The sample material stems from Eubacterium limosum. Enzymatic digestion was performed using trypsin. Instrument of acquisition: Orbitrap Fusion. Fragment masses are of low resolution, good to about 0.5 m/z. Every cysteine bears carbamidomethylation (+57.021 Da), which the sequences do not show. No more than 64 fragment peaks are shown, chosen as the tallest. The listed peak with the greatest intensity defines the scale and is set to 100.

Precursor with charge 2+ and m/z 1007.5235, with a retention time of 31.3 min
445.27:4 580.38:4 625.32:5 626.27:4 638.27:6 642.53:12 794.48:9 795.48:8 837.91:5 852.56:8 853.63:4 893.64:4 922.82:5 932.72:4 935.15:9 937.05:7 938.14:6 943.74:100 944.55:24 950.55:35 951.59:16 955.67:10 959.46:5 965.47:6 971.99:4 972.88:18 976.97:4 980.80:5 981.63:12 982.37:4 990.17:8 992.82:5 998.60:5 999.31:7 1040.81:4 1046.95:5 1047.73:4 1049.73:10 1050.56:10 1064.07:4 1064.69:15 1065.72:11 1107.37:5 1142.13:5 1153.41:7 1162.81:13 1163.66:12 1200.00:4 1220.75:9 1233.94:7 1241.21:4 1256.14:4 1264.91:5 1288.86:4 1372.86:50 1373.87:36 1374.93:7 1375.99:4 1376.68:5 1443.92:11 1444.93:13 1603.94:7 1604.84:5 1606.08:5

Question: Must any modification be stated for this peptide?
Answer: No, there is none to report.

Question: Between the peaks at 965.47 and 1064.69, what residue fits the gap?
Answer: With a residue mass of 99.07, valine (V) matches the gap of 99.22.

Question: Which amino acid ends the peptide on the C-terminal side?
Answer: Lysine (K).

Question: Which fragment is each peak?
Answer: 794.48 = y8, 893.64 = y9, 950.55 = y10, 1049.73 = y11, 1162.81 = y12, 1372.86 = y14, 1443.92 = y15, 1603.94 = y16, 943.74 = y19(2+), 642.53 = b7, 852.56 = b9, 965.47 = b10, 1064.69 = b11, 1220.75 = b13, 932.72 = y10-H2O, 625.32 = b7-NH3, 998.60 = precursor-H2O(2+), 853.63 = b9 isotope, 951.59 = y10 isotope, 1065.72 = b11 isotope, 1163.66 = y12 isotope, 1373.87 = y14 isotope, 1604.84 = y16 isotope

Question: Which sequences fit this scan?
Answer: GAPNACAPIIVGVGVGGTFEK
Reliability: firm
Other candidates: nothing close